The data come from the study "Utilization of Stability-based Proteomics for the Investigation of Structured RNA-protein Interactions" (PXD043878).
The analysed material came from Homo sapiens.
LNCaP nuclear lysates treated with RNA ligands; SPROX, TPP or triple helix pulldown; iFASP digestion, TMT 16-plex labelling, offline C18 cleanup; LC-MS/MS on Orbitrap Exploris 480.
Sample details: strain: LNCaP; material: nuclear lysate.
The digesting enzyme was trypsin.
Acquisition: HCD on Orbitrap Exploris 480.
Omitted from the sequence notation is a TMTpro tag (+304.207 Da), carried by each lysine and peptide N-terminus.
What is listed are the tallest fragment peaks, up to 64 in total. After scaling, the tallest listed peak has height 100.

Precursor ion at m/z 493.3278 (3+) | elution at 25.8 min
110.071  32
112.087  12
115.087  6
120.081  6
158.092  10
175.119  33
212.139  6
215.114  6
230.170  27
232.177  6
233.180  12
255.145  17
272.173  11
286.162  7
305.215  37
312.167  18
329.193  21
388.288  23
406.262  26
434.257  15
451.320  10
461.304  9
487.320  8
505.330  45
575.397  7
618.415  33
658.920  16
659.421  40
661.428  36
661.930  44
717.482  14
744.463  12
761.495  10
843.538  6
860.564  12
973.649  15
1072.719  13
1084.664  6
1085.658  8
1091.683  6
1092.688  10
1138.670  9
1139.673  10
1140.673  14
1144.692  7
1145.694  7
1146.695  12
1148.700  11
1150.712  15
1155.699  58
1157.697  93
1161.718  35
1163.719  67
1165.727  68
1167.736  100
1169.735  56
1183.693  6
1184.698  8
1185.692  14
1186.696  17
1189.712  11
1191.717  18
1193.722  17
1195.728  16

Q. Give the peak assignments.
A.
505.330  b2+
305.215  tag ion
175.119  y1+
618.415  b3+
406.262  b1+
329.193  y3+
312.167  y3-NH3+
255.145  y2-NH3+
973.649  y6+
717.482  b4+
1072.719  y7+
112.087  Imm-R-NH3
860.564  y5+
744.463  y4-NH3+
272.173  y2+
761.495  y4+
158.092  y1-NH3+
575.397  b5++
843.538  y5-NH3+

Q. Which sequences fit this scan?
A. TVIVKGPR
Estimated probability: 0.99

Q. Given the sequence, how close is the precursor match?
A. The computed m/z is 493.3285; the error is therefore -1.5 ppm.

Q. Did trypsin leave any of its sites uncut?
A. 1 left uncut: after K5.

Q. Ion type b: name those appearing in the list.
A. b1, b2, b3, b4 and b5.

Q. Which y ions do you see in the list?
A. y1, y2, y3, y4, y5, y6 and y7.